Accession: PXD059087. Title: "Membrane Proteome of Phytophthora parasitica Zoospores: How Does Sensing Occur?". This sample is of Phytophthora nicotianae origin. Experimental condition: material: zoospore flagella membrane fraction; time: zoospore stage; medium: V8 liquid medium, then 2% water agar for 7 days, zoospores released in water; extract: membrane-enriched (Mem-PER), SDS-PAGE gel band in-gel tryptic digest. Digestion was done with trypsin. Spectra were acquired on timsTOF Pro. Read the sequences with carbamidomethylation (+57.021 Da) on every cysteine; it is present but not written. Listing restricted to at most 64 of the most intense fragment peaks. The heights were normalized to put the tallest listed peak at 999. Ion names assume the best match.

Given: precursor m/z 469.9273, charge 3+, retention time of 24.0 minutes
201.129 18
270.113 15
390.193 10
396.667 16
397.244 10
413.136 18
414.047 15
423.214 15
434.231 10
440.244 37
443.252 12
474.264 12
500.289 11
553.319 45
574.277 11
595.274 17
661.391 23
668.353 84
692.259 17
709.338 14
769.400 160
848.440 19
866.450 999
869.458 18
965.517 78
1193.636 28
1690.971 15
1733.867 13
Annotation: 440.244 y3 +HQR; 553.319 y4 +I; 668.353 y5 +D; 769.400 y6 +T; 866.450 y7 +P; 965.517 y8 +V; 1193.636 y10 +DL; 443.252 b4; 423.214 y3-NH3; 848.440 y7-H2O; 474.264 y8-H2O++
Possible identities: {"TLDLVPTDIHQR": "99%"}
Mods: none
Calculated mass: 1406.7518 Da
Precursor mass error: +5.9 ppm
Bond coverage: 7 of 11
Observed mass: 1406.760 Da
Order taken from the database: T1-L2, D3-L4, H10-R12